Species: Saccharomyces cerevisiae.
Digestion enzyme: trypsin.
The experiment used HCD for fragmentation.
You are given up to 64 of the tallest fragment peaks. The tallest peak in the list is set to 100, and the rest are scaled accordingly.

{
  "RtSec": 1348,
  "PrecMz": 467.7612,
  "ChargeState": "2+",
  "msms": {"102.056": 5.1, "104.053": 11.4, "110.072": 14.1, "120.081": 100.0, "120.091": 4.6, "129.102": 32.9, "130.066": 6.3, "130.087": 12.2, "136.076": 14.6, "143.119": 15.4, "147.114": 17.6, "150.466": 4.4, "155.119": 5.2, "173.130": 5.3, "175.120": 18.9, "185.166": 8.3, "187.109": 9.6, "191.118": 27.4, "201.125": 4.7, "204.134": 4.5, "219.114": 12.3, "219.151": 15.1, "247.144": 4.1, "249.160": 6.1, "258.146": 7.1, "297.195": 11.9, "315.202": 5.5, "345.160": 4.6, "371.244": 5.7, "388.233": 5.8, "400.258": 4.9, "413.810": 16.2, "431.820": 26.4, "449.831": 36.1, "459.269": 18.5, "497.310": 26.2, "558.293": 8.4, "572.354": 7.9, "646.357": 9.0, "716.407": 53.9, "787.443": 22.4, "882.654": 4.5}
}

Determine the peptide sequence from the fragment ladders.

The precursor ion (m/z 467.7612, charge 2+) has a neutral mass of 933.508 Da.

Starting from water plus a proton (19.018), the y series reads from the C-terminus:
y1 175.120: +156.102 = R
y3 388.233: +213.113 = tentatively G + R, or N + V, order unknown
y4 459.269: +71.036 = A
y5 572.354: +113.085 = L/I
y7 716.407: +144.053 = tentatively G + S, order unknown
y8 787.443: +71.036 = A
Whole peptide (MH+) minus the last y ion: 147.07 = F

b-ion ladder, read starting at the N-terminus, from a single proton (1.007):
b2 219.114: +218.107 = tentatively A + F, order unknown
b? 646.357: +427.243 = a gap that this step does not resolve
Remaining mass between the last b ion and MH+ - H2O: 270.15 = tentatively N + R, order unknown

Across the two ladders, b 646.357 to the complement of y 388.233: 99.07 = V
Across the two ladders, b 646.357 to the complement of y 175.120: 114.05 = N

These steps get as far as FA(144.053 Da)LAVNR, leaving the gaps open. Leu and Ile weigh the same, so both are written L.

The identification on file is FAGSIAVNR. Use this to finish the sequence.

144.053 Da is GS, whose residues add up to 144.053.
Calculated mass 933.503 Da; observed 933.508 Da.

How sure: 0.99
Ion assignments:
175.120 y1
388.233 y3
459.269 y4
572.354 y5
716.407 y7
787.443 y8
219.114 b2
646.357 b7
345.160 b4-H2O
191.118 a2
173.130 internal-SI-CO
201.125 internal-SI
258.146 internal-GSI
120.081 immonium F